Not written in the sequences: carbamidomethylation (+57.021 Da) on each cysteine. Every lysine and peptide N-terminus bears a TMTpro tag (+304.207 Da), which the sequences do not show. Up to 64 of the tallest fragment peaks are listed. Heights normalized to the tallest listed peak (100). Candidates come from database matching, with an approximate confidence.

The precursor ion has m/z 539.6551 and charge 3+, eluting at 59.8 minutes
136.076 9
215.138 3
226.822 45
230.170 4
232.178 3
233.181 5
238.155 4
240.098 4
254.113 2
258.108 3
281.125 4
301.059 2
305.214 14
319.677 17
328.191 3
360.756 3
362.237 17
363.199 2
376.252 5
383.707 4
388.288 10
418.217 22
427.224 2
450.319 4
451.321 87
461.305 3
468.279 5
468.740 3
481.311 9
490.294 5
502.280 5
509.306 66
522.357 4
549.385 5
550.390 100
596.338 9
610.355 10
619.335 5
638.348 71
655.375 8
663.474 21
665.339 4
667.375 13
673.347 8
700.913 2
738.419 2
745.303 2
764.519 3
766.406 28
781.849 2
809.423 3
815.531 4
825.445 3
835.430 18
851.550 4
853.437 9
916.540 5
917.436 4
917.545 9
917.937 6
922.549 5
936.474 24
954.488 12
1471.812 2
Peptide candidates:
1) GFEQSTIVK | 0.99
Formula: C61[13C]14H123N13[15N]4O21
Precursor error: +0.3 ppm
Bonds covered: 8 of 8
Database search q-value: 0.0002
Species: Bdellovibrio bacteriovorus
Observed mass: 1615.943 Da
Residues whose order the peaks leave open: none
Identified fragments:
136.076 9 n/a
215.138 3 int. TI
226.822 45 n/a
230.170 4 n/a
232.178 3 n/a
233.181 5 n/a
238.155 4 n/a
240.098 4 int. EQ-H2O
254.113 2 n/a
258.108 3 int. EQ
281.125 4 n/a
301.059 2 n/a
305.214 14 cleaved tag
319.677 17 n/a
328.191 3 n/a
360.756 3 n/a
362.237 17 b1
363.199 2 n/a
376.252 5 n/a
383.707 4 n/a
388.288 10 n/a
418.217 22 n/a
427.224 2 n/a
450.319 4 n/a
451.321 87 y1
461.305 3 n/a
468.279 5 n/a
468.740 3 n/a
481.311 9 a2
490.294 5 n/a
502.280 5 n/a
509.306 66 b2
522.357 4 n/a
549.385 5 n/a
550.390 100 y2
596.338 9 n/a
610.355 10 a3
619.335 5 n/a
638.348 71 b3
655.375 8 n/a
663.474 21 y3
665.339 4 n/a
667.375 13 n/a
673.347 8 n/a
700.913 2 n/a
738.419 2 n/a
745.303 2 n/a
764.519 3 y4
766.406 28 b4
781.849 2 n/a
809.423 3 n/a
815.531 4 n/a
825.445 3 a5
835.430 18 b5-H2O
851.550 4 y5
853.437 9 b5
916.540 5 n/a
917.436 4 n/a
917.545 9 n/a
917.937 6 n/a
922.549 5 n/a
936.474 24 b6-H2O
954.488 12 b6
1471.812 2 n/a

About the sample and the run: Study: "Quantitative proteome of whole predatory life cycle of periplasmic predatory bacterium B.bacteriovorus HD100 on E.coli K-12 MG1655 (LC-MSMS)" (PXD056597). Biological source: Bdellovibrio bacteriovorus HD100. Recorded for this sample: strain: HD100 and K-12 MG1655; material: cell pellet; genotype: wild type; medium: Ca/HEPES buffer. Protease for the digest: trypsin. Data were collected on Orbitrap Fusion Lumos.